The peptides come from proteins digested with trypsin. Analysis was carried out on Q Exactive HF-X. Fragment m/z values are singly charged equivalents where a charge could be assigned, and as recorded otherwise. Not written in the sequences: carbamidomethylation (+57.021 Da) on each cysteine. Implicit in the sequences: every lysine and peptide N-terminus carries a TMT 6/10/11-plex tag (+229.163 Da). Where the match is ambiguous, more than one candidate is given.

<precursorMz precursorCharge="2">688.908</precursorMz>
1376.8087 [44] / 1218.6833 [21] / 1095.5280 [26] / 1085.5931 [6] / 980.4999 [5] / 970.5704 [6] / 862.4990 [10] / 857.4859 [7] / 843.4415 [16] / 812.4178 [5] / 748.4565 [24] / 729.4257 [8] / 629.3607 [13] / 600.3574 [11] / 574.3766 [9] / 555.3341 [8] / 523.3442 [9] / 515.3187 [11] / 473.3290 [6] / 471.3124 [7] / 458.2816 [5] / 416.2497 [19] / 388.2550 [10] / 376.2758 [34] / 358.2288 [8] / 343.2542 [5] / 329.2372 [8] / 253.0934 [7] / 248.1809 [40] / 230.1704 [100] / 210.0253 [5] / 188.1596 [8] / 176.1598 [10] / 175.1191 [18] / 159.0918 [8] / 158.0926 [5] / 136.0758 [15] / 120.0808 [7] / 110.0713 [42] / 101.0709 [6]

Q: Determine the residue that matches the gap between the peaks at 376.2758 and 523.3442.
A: The separation is 147.0684, consistent with phenylalanine (F) at residue mass 147.0684.

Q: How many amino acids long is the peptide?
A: Residues: 7.

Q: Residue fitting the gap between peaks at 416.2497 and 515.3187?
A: The residue matching the gap of 99.0690 is valine (V), residue mass 99.0684.

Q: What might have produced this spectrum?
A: WVNPQFK [near certain]

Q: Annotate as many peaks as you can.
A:
230.17 tag ion
1376.81 precursor
376.28 y1
748.46 y4
416.25 b1
629.36 b3
515.32 b2
388.26 a1
862.50 y5
523.34 y2
159.09 immonium W
120.08 immonium F
101.07 immonium Q

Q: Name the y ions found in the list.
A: y1, y2, y4 and y5.

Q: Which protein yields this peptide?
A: Calpain-1 catalytic subunit (CAPN1, P07384), residues 392 to 398.

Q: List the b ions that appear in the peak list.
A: b1, b2 and b3.

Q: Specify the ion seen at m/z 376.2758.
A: m/z 376.2758 is labelled y1, which refers to the last residue (K), charge 1+.